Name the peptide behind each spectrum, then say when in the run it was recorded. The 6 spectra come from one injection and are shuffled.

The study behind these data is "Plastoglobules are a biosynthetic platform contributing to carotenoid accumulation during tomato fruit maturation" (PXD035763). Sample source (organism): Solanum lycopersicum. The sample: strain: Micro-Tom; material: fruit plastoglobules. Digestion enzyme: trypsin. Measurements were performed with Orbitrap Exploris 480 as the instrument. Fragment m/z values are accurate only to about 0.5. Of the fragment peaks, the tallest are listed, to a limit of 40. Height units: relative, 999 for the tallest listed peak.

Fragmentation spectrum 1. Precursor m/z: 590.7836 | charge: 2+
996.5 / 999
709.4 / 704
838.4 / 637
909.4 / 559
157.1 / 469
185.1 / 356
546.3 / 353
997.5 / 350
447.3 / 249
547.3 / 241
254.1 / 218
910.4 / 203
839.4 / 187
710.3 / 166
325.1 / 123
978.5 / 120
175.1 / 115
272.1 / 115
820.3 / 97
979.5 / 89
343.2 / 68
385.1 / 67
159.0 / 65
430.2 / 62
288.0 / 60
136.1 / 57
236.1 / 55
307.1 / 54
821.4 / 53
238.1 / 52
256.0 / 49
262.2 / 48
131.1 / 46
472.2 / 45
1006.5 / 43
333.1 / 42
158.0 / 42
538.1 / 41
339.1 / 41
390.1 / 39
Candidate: SPSAEYVNASR 99%
Labelled peaks:
mz,ion
996.5,y9
709.4,y6
838.4,y7
909.4,y8
157.1,a2
185.1,b2
546.3,y5
997.5,y9 13C
447.3,y4
254.1,b3-H2O
910.4,y8 13C
839.4,y7 13C
710.3,y6 13C
325.1,b4-H2O
978.5,y9-H2O or a10
175.1,y1
272.1,b3
820.3,a8 or y7-H2O
343.2,b4
430.2,y4-NH3
136.1,immonium Y
262.2,y2
472.2,b5
1006.5,b10
333.1,y3
Elution time: 42.8 minutes

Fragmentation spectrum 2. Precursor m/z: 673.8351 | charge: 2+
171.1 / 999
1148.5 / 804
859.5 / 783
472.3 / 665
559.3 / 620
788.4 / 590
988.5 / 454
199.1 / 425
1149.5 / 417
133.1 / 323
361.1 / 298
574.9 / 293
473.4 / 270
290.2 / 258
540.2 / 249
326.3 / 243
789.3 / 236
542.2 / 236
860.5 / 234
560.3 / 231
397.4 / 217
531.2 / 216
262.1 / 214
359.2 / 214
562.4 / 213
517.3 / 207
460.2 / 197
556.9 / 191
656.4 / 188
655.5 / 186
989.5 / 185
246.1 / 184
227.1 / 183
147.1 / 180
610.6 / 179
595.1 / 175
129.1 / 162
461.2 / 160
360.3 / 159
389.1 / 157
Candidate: VVC(cam)EATQSPEVK 99%
Labelled peaks:
mz,ion
171.1,a2
1148.5,y10
859.5,y8
472.3,y4
559.3,y5 or b5
788.4,y7
988.5,y9
199.1,b2
1149.5,y10 13C
574.9,y10^2
473.4,y4 13C
789.3,y7 13C
860.5,y8 13C
531.2,a5
359.2,b3
460.2,a4
989.5,y9 13C
246.1,y2
147.1,y1
129.1,y1-H2O
Elution time: 43.4 minutes

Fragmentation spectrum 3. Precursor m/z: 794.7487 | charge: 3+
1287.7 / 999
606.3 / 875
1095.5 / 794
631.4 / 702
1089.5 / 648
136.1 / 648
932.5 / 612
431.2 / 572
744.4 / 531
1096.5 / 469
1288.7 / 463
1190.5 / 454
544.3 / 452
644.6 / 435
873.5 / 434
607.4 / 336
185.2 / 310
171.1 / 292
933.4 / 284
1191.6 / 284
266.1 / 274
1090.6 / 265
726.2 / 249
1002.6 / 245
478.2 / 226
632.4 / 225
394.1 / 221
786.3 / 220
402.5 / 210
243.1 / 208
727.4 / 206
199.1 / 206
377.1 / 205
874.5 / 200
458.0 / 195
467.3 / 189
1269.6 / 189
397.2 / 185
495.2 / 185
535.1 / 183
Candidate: LVQHQPTQYPTSEELSIGNIK 99%
Labelled peaks:
mz,ion
1287.7,y12
606.3,b5
1095.5,b9
631.4,y6
1089.5,y10
136.1,immonium Y
932.5,b8
431.2,y4
744.4,y7
1096.5,b9 13C
1288.7,y12 13C
1190.5,y11
544.3,y5
644.6,y12^2
873.5,y8
607.4,b5 13C
185.2,a2
171.1,b3^2
933.4,b8 13C
1191.6,y11 13C
1090.6,y10 13C
726.2,y13^2
1002.6,y9
478.2,b4
632.4,y6 13C
786.3,b7-H2O
402.5,b7^2
243.1,y2-NH3
874.5,y8 13C
1269.6,y12-H2O
Elution time: 81.1 minutes

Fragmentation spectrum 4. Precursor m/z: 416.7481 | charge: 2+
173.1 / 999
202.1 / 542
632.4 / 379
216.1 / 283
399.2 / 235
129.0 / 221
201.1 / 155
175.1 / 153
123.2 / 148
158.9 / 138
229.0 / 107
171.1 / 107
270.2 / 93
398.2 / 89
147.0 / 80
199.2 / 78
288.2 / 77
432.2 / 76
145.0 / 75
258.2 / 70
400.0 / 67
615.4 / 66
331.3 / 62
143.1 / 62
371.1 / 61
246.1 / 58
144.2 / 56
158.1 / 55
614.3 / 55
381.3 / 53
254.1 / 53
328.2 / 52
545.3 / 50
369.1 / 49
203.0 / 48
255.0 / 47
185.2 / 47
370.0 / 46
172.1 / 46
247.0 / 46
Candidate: LSSSGLLR 85% / SISISVAR 5%
Labelled peaks under the best match:
mz,ion
173.1,a2
632.4,y6
201.1,b2
175.1,y1
270.2,b3-H2O or y2-H2O
432.2,b5
615.4,y6-NH3
158.1,y1-NH3
614.3,y6-H2O
Elution time: 61.5 minutes

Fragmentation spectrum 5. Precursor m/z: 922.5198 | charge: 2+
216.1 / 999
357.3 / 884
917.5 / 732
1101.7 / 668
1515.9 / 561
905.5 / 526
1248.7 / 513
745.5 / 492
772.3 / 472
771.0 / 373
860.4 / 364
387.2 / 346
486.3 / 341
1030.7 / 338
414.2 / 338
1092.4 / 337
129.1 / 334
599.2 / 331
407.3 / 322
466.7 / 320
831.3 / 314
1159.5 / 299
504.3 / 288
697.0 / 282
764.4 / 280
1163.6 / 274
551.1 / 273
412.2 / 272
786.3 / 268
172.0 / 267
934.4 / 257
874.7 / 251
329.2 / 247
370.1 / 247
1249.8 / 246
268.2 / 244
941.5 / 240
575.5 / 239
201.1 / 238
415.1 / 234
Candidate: TNIPGIFAIGDVAAFPLK 99%
Labelled peaks:
mz,ion
216.1,b2
357.3,y3
917.5,y9
1101.7,y11
1515.9,y15
1248.7,y12
745.5,y7
860.4,y8
486.3,y4-H2O
1030.7,y10
129.1,y1-H2O
504.3,y4
329.2,b3
1249.8,y12 13C
575.5,y5
Elution time: 124.7 minutes

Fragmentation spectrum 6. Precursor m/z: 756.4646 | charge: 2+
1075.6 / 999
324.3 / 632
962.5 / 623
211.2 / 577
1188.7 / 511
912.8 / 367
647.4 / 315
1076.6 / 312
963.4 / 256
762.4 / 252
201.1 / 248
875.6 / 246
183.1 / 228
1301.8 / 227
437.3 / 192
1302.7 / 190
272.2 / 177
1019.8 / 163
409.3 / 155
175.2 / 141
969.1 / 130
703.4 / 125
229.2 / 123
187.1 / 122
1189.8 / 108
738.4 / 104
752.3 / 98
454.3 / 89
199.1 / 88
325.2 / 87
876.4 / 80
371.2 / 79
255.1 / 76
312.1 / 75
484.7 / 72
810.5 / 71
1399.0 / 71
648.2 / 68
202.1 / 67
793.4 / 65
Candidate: IPLILSLDIYVPR 99%
Labelled peaks:
mz,ion
1075.6,y9
324.3,b3
962.5,y8
211.2,b2
1188.7,y10
647.4,y5
1076.6,y9 13C
963.4,y8 13C
762.4,y6
875.6,y7
183.1,a2
1301.8,y11
437.3,b4
1302.7,y11 13C
272.2,y2
409.3,a4
175.2,y1
1189.8,y10 13C
876.4,y7 13C
371.2,y3
255.1,y2-NH3
1399.0,y12
648.2,y5 13C
Elution time: 124.9 minutes